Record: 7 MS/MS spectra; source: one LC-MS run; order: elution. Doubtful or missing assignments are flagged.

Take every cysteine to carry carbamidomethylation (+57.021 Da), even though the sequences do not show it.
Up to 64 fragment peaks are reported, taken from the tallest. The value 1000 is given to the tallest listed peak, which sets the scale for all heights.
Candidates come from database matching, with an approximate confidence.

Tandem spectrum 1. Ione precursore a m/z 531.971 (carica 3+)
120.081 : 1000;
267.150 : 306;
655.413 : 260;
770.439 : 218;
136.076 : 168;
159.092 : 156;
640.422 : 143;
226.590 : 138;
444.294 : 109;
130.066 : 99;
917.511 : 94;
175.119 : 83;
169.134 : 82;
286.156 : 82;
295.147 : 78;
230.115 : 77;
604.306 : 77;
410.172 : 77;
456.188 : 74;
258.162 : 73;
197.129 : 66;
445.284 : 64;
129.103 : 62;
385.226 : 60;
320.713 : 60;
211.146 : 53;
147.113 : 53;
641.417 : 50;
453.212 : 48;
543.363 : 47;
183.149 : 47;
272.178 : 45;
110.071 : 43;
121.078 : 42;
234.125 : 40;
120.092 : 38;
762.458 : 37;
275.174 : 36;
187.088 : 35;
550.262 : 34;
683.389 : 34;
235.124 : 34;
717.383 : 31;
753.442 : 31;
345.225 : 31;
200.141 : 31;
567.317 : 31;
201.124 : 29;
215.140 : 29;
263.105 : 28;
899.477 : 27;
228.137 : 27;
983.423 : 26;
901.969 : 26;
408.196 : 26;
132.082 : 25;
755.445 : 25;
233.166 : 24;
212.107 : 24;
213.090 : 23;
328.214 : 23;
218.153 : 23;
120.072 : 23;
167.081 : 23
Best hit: WVVLPGWDPVVAVR at M+1 (very high)
PTMs: none; Chemical formula: C78H117N19O17; Calculated mass: 1591.8875 Da; Cleavages seen: 8 of 13; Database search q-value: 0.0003; Residues the ladder does not order: W1-V2, L4-W7, A12-V13
Explained peaks:
120.081 : 1000 = ?;
267.150 : 306 = ?;
655.413 : 260 = ?;
770.439 : 218 = ?;
136.076 : 168 = ?;
159.092 : 156 = imm W;
640.422 : 143 = y6;
226.590 : 138 = ?;
444.294 : 109 = y4;
130.066 : 99 = ?;
917.511 : 94 = ?;
175.119 : 83 = y1;
169.134 : 82 = ?;
286.156 : 82 = b2;
295.147 : 78 = ?;
230.115 : 77 = ?;
604.306 : 77 = ?;
410.172 : 77 = ?;
456.188 : 74 = ?;
258.162 : 73 = a2;
197.129 : 66 = ?;
445.284 : 64 = ?;
129.103 : 62 = ?;
385.226 : 60 = b3;
320.713 : 60 = y6++;
211.146 : 53 = ?;
147.113 : 53 = ?;
641.417 : 50 = ?;
453.212 : 48 = ?;
543.363 : 47 = y5;
183.149 : 47 = ?;
272.178 : 45 = ?;
110.071 : 43 = ?;
121.078 : 42 = ?;
234.125 : 40 = ?;
120.092 : 38 = ?;
762.458 : 37 = ?;
275.174 : 36 = ?;
187.088 : 35 = ?;
550.262 : 34 = ?;
683.389 : 34 = ?;
235.124 : 34 = ?;
717.383 : 31 = ?;
753.442 : 31 = ?;
345.225 : 31 = y3;
200.141 : 31 = ?;
567.317 : 31 = ?;
201.124 : 29 = ?;
215.140 : 29 = ?;
263.105 : 28 = ?;
899.477 : 27 = ?;
228.137 : 27 = ?;
983.423 : 26 = ?;
901.969 : 26 = ?;
408.196 : 26 = ?;
132.082 : 25 = ?;
755.445 : 25 = y7;
233.166 : 24 = ?;
212.107 : 24 = ?;
213.090 : 23 = ?;
328.214 : 23 = ?;
218.153 : 23 = ?;
120.072 : 23 = ?;
167.081 : 23 = ?

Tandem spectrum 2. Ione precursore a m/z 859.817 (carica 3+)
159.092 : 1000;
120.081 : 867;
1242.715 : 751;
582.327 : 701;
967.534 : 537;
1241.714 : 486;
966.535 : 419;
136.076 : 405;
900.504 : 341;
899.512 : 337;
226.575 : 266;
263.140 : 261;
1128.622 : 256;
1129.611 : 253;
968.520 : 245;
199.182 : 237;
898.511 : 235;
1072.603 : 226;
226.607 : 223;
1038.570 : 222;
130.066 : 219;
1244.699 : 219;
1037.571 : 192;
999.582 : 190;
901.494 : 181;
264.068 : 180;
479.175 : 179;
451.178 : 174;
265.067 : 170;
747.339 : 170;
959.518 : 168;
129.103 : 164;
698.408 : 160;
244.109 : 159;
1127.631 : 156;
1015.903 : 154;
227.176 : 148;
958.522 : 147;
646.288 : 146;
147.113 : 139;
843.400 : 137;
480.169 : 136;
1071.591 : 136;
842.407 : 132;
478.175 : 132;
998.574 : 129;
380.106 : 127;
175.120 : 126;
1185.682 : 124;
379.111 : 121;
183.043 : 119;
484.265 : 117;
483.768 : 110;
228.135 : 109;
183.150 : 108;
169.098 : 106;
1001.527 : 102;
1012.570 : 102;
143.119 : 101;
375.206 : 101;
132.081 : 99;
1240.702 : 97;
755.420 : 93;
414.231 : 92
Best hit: unassigned

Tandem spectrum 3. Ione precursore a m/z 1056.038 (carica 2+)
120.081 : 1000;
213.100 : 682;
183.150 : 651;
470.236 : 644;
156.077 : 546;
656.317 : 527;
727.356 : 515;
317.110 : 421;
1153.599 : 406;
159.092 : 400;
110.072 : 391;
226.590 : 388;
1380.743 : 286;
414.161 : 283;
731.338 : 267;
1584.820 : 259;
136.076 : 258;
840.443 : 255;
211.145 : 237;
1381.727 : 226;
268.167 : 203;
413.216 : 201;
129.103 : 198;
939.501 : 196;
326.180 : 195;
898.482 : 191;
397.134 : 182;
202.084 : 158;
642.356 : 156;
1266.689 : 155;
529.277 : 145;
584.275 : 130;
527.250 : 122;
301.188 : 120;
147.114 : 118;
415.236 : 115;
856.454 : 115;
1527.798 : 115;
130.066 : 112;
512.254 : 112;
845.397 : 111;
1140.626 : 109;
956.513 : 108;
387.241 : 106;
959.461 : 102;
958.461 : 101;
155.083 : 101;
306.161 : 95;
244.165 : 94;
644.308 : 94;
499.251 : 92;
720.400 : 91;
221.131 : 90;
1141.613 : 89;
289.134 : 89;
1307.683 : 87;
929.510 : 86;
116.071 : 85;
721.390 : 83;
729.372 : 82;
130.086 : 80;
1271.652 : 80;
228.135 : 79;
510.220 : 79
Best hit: SNDPIGFNIVDVLAWGSIGH (very high)
PTMs: none; Chemical formula: C96H143N25O29; Calculated mass: 2110.0484 Da; Cleavages seen: 17 of 19; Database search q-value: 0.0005; Peptide ends: one end was not made by the enzyme; Residues the ladder does not order: S1-N2, V10-D11
Explained peaks:
120.081 : 1000 = imm F;
213.100 : 682 = y2;
183.150 : 651 = internal-PI-CO;
470.236 : 644 = y5;
156.077 : 546 = y1;
656.317 : 527 = y6;
727.356 : 515 = y7;
317.110 : 421 = b3;
1153.599 : 406 = y11;
159.092 : 400 = imm W;
110.072 : 391 = imm H;
226.590 : 388 = ?;
1380.743 : 286 = y13;
414.161 : 283 = b4;
731.338 : 267 = b7;
1584.820 : 259 = y15;
136.076 : 258 = ?;
840.443 : 255 = y8;
211.145 : 237 = internal-PI;
1381.727 : 226 = ?;
268.167 : 203 = internal-PIG;
413.216 : 201 = y4;
129.103 : 198 = ?;
939.501 : 196 = y9;
326.180 : 195 = y3;
898.482 : 191 = ?;
397.134 : 182 = b4-NH3;
202.084 : 158 = b2;
642.356 : 156 = ?;
1266.689 : 155 = y12;
529.277 : 145 = internal-PIGFN;
584.275 : 130 = b6;
527.250 : 122 = b5;
301.188 : 120 = ?;
147.114 : 118 = ?;
415.236 : 115 = internal-PIGF;
856.454 : 115 = ?;
1527.798 : 115 = y14;
130.066 : 112 = ?;
512.254 : 112 = ?;
845.397 : 111 = ?;
1140.626 : 109 = ?;
956.513 : 108 = ?;
387.241 : 106 = ?;
959.461 : 102 = b9 M+1;
958.461 : 101 = b9;
155.083 : 101 = ?;
306.161 : 95 = ?;
244.165 : 94 = ?;
644.308 : 94 = ?;
499.251 : 92 = a5;
720.400 : 91 = ?;
221.131 : 90 = ?;
1141.613 : 89 = ?;
289.134 : 89 = ?;
1307.683 : 87 = ?;
929.510 : 86 = ?;
116.071 : 85 = ?;
721.390 : 83 = ?;
729.372 : 82 = ?;
130.086 : 80 = ?;
1271.652 : 80 = ?;
228.135 : 79 = internal-NI;
510.220 : 79 = b5-NH3

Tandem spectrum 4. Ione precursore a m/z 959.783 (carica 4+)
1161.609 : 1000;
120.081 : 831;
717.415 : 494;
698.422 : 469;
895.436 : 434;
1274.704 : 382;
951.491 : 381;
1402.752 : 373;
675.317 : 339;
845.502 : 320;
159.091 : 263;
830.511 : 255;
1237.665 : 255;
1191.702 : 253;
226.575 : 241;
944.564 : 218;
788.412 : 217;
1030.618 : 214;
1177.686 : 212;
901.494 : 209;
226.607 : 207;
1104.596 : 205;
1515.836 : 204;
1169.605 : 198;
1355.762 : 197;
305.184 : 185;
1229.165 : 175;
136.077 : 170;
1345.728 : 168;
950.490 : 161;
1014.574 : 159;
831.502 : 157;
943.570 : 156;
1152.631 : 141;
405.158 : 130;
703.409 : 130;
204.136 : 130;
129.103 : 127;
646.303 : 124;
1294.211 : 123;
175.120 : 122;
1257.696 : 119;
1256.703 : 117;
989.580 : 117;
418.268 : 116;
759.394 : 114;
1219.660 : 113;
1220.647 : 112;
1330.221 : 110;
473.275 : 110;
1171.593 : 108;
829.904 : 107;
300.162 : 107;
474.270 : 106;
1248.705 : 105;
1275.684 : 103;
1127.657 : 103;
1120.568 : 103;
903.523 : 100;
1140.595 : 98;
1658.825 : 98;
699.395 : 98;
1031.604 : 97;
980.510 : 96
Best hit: EQGPLFGFTKANELFVGRLAQLGIAFSLIGEIITGK at M+1 (moderate)
Explained peaks:
1161.609 : 1000 = ?;
120.081 : 831 = imm F;
717.415 : 494 = y7;
698.422 : 469 = ?;
895.436 : 434 = ?;
1274.704 : 382 = ?;
951.491 : 381 = ?;
1402.752 : 373 = ?;
675.317 : 339 = ?;
845.502 : 320 = ?;
159.091 : 263 = ?;
830.511 : 255 = y8;
1237.665 : 255 = b23++;
1191.702 : 253 = ?;
226.575 : 241 = ?;
944.564 : 218 = ?;
788.412 : 217 = ?;
1030.618 : 214 = y10;
1177.686 : 212 = y11;
901.494 : 209 = ?;
226.607 : 207 = ?;
1104.596 : 205 = ?;
1515.836 : 204 = ?;
1169.605 : 198 = ?;
1355.762 : 197 = ?;
305.184 : 185 = y3;
1229.165 : 175 = b23-NH3++;
136.077 : 170 = ?;
1345.728 : 168 = ?;
950.490 : 161 = ?;
1014.574 : 159 = ?;
831.502 : 157 = ?;
943.570 : 156 = y9;
1152.631 : 141 = b21++;
405.158 : 130 = ?;
703.409 : 130 = ?;
204.136 : 130 = y2;
129.103 : 127 = y1-H2O;
646.303 : 124 = ?;
1294.211 : 123 = b24++;
175.120 : 122 = ?;
1257.696 : 119 = ?;
1256.703 : 117 = ?;
989.580 : 117 = ?;
418.268 : 116 = y4;
759.394 : 114 = ?;
1219.660 : 113 = ?;
1220.647 : 112 = ?;
1330.221 : 110 = ?;
473.275 : 110 = ?;
1171.593 : 108 = ?;
829.904 : 107 = ?;
300.162 : 107 = ?;
474.270 : 106 = ?;
1248.705 : 105 = y12;
1275.684 : 103 = ?;
1127.657 : 103 = ?;
1120.568 : 103 = ?;
903.523 : 100 = ?;
1140.595 : 98 = ?;
1658.825 : 98 = ?;
699.395 : 98 = y7-H2O;
1031.604 : 97 = ?;
980.510 : 96 = ?

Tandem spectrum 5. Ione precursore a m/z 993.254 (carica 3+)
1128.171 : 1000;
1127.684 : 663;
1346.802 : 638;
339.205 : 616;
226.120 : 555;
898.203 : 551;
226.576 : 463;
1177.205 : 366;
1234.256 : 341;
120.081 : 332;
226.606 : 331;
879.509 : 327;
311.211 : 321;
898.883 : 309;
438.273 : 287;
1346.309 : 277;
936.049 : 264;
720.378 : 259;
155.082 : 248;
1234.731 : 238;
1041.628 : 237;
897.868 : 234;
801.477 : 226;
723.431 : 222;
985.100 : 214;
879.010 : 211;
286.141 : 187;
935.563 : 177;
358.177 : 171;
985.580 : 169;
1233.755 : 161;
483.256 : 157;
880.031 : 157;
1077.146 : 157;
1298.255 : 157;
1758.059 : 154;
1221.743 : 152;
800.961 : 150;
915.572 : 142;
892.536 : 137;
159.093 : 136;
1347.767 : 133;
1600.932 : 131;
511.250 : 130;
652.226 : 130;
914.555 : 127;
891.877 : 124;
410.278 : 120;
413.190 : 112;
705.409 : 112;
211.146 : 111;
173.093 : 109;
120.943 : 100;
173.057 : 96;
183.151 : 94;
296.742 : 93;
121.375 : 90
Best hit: DGLPGALVTALVLGVHELGHILVANSLGIK at M+1 (high)
PTMs: none; Chemical formula: C136H230N36O38; Calculated mass: 2975.7172 Da; Cleavages seen: 14 of 29; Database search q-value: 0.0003; Residues the ladder does not order: D1-G2, P4-A6, G14-V15, H16-L18, G19-I21, V23-K30
Explained peaks:
1128.171 : 1000 = ?;
1127.684 : 663 = y22++;
1346.802 : 638 = y27++ M+1;
339.205 : 616 = internal-LPGA;
226.120 : 555 = internal-PGA;
898.203 : 551 = y27+++ M+1;
226.576 : 463 = ?;
1177.205 : 366 = y23++;
1234.256 : 341 = y24++ M+1;
120.081 : 332 = ?;
226.606 : 331 = ?;
879.509 : 327 = y17++ M+1;
311.211 : 321 = ?;
898.883 : 309 = ?;
438.273 : 287 = internal-PGALV;
1346.309 : 277 = y27++;
936.049 : 264 = ?;
720.378 : 259 = ?;
155.082 : 248 = ?;
1234.731 : 238 = ?;
1041.628 : 237 = y20++;
897.868 : 234 = y27+++;
801.477 : 226 = y8;
723.431 : 222 = y14-H2O++;
985.100 : 214 = y19++;
879.010 : 211 = y17++;
286.141 : 187 = b3;
935.563 : 177 = y18++;
358.177 : 171 = ?;
985.580 : 169 = ?;
1233.755 : 161 = y24++;
483.256 : 157 = a6;
880.031 : 157 = ?;
1077.146 : 157 = y21++;
1298.255 : 157 = ?;
1758.059 : 154 = ?;
1221.743 : 152 = y12;
800.961 : 150 = y15++;
915.572 : 142 = ?;
892.536 : 137 = ?;
159.093 : 136 = ?;
1347.767 : 133 = ?;
1600.932 : 131 = y15;
511.250 : 130 = b6;
652.226 : 130 = ?;
914.555 : 127 = y9;
891.877 : 124 = ?;
410.278 : 120 = ?;
413.190 : 112 = ?;
705.409 : 112 = ?;
211.146 : 111 = ?;
173.093 : 109 = ?;
120.943 : 100 = ?;
173.057 : 96 = b2;
183.151 : 94 = ?;
296.742 : 93 = ?;
121.375 : 90 = ?

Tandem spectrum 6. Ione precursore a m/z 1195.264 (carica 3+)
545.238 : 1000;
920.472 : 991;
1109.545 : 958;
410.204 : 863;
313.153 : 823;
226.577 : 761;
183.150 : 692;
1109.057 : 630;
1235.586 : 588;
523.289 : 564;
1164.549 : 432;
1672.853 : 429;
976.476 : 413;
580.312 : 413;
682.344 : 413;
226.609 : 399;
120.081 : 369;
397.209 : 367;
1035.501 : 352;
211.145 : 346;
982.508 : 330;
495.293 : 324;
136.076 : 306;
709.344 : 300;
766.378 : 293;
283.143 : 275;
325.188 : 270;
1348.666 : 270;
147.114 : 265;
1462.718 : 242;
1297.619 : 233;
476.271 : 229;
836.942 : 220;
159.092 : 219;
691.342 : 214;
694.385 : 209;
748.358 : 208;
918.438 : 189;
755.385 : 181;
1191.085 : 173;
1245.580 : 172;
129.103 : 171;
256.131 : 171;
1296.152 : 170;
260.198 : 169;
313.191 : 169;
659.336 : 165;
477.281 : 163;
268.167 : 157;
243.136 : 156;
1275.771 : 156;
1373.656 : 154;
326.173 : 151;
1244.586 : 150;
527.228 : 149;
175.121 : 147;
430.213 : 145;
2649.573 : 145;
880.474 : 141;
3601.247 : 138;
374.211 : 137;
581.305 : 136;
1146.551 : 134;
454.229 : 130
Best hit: (fo)-IGGGPLGEGLDPLYPGGAFDPLNLAEDPEAFSELK (high)
PTMs: formylation on the N-terminus; Chemical formula: C163H243N37O54; Calculated mass: 3582.7406 Da; Cleavages seen: 19 of 34; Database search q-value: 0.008; Residues the ladder does not order: I1-G3, L10-Y14, P15-D20, P21-L22, P28-E29, A30-F31, S32-E33
Explained peaks:
545.238 : 1000 = internal-PGGAFD;
920.472 : 991 = y8;
1109.545 : 958 = ?;
410.204 : 863 = b5;
313.153 : 823 = b4;
226.577 : 761 = ?;
183.150 : 692 = internal-PL-CO;
1109.057 : 630 = y21++;
1235.586 : 588 = y11;
523.289 : 564 = b6;
1164.549 : 432 = y10;
1672.853 : 429 = y15;
976.476 : 413 = b11-H2O;
580.312 : 413 = b7;
682.344 : 413 = ?;
226.609 : 399 = ?;
120.081 : 369 = imm F;
397.209 : 367 = internal-PLGE;
1035.501 : 352 = y9;
211.145 : 346 = internal-PL;
982.508 : 330 = ?;
495.293 : 324 = a6;
136.076 : 306 = imm Y;
709.344 : 300 = b8;
766.378 : 293 = b9;
283.143 : 275 = internal-PGGA;
325.188 : 270 = internal-PLN;
1348.666 : 270 = y12;
147.114 : 265 = y1;
1462.718 : 242 = y13;
1297.619 : 233 = ?;
476.271 : 229 = y4;
836.942 : 220 = y15++;
159.092 : 219 = ?;
691.342 : 214 = b8-H2O;
694.385 : 209 = y6;
748.358 : 208 = b9-H2O;
918.438 : 189 = ?;
755.385 : 181 = ?;
1191.085 : 173 = ?;
1245.580 : 172 = ?;
129.103 : 171 = y1-H2O;
256.131 : 171 = b3;
1296.152 : 170 = ?;
260.198 : 169 = y2;
313.191 : 169 = ?;
659.336 : 165 = ?;
477.281 : 163 = ?;
268.167 : 157 = internal-GPL;
243.136 : 156 = internal-EL;
1275.771 : 156 = ?;
1373.656 : 154 = ?;
326.173 : 151 = internal-LDP;
1244.586 : 150 = ?;
527.228 : 149 = ?;
175.121 : 147 = ?;
430.213 : 145 = internal-PGGAF;
2649.573 : 145 = ?;
880.474 : 141 = ?;
3601.247 : 138 = ?;
374.211 : 137 = internal-PLY;
581.305 : 136 = ?;
1146.551 : 134 = y10-H2O;
454.229 : 130 = internal-PLGEG

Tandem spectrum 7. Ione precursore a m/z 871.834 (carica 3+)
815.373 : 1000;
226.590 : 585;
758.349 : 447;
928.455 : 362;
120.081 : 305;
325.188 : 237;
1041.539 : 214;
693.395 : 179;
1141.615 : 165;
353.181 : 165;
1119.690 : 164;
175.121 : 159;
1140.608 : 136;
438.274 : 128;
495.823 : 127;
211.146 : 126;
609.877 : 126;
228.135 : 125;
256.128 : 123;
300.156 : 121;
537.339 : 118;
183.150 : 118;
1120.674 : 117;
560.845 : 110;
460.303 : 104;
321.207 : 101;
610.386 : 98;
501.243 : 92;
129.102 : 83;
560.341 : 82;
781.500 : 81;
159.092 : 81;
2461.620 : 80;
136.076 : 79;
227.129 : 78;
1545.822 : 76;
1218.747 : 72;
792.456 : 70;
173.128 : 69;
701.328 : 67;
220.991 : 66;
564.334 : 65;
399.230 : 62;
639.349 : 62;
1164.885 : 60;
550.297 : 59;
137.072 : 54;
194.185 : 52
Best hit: (fo)-NIPINLVLAVVAEVVLLGGAEYYR (moderate)
Explained peaks:
815.373 : 1000 = y7;
226.590 : 585 = ?;
758.349 : 447 = y6;
928.455 : 362 = y8;
120.081 : 305 = ?;
325.188 : 237 = a3;
1041.539 : 214 = y9;
693.395 : 179 = b6;
1141.615 : 165 = y10 M+1;
353.181 : 165 = b3;
1119.690 : 164 = ?;
175.121 : 159 = y1;
1140.608 : 136 = y10;
438.274 : 128 = internal-IPIN;
495.823 : 127 = ?;
211.146 : 126 = internal-IP;
609.877 : 126 = ?;
228.135 : 125 = a2;
256.128 : 123 = b2;
300.156 : 121 = internal-VAE;
537.339 : 118 = internal-PINLV;
183.150 : 118 = internal-IP-CO;
1120.674 : 117 = ?;
560.845 : 110 = ?;
460.303 : 104 = ?;
321.207 : 101 = ?;
610.386 : 98 = ?;
501.243 : 92 = y3;
129.102 : 83 = ?;
560.341 : 82 = ?;
781.500 : 81 = ?;
159.092 : 81 = ?;
2461.620 : 80 = ?;
136.076 : 79 = imm Y;
227.129 : 78 = ?;
1545.822 : 76 = ?;
1218.747 : 72 = ?;
792.456 : 70 = b7;
173.128 : 69 = ?;
701.328 : 67 = y5;
220.991 : 66 = ?;
564.334 : 65 = ?;
399.230 : 62 = ?;
639.349 : 62 = ?;
1164.885 : 60 = ?;
550.297 : 59 = ?;
137.072 : 54 = ?;
194.185 : 52 = ?

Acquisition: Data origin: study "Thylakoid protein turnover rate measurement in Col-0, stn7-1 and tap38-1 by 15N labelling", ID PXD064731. Organism: Arabidopsis thaliana. The sample: strain: Col-0; genotype: wild type; treatment: 15N metabolic labelling. Digestion of the proteins employed trypsin. Fragmentation was carried out by HCD, with Orbitrap Exploris 240 as the instrument.